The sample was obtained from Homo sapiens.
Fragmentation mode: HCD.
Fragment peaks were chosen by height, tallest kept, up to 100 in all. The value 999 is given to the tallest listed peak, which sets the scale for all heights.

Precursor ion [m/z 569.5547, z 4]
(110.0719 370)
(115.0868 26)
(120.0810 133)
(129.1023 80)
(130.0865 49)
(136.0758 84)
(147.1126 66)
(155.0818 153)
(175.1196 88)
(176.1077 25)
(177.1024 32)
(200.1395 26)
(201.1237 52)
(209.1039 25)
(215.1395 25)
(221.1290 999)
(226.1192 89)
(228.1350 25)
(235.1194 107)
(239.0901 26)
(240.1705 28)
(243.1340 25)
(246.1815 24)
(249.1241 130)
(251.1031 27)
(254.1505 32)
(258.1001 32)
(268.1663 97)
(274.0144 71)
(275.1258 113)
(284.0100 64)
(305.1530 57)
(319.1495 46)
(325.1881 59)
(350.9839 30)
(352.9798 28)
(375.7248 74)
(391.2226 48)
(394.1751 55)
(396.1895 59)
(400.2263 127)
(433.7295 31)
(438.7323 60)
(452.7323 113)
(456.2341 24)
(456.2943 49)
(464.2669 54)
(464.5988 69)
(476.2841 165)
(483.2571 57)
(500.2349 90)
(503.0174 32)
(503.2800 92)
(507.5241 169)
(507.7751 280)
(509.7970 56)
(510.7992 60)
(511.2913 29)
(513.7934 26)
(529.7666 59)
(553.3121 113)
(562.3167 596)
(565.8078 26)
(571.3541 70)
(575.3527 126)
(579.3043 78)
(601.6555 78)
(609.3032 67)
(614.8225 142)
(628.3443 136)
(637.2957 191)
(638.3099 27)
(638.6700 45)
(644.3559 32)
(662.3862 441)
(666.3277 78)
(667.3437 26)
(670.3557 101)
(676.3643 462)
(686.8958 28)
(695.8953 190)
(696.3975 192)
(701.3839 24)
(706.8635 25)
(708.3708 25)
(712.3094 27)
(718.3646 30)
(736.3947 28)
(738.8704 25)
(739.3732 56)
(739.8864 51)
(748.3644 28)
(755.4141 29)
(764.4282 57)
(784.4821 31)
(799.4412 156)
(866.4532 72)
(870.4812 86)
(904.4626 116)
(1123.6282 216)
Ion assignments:
175.12	y1
476.28	y4
575.35	y5
662.39	y6
799.44	y7
400.23	y7++
870.48	y8
513.79	y10++
1123.63	y11
562.32	y11++
695.90	y14++
464.27	y14+++
764.43	y15++
676.36	y19+++
507.52	y19++++
249.12	b2
667.34	b19+++
391.22	y7-H2O++
553.31	y11-H2O++
686.90	y14-H2O++
755.41	y15-H2O++
221.13	a2
155.08	internal PG
201.12	internal IS
209.10	internal AH
226.12	internal PQ
228.14	internal GVA
235.12	internal HP
254.15	internal PGV
268.17	internal PGI
275.13	internal HH
325.19	internal GIPG
500.23	internal PQHH
637.30	internal PQHHH
110.07	immonium H
120.08	immonium F
464.60	y14+++ iso1
507.78	y19++++ iso1
696.40	y14++ iso1
Sequences that fit:
* TFPQHHHPGIPGVAHSVISTR - high
Monoisotopic mass: 2274.1770 Da | Precursor error: +5.6 ppm | Share of listed intensity explained: 67% | Bonds covered: 12 of 20 | Organism: Homo sapiens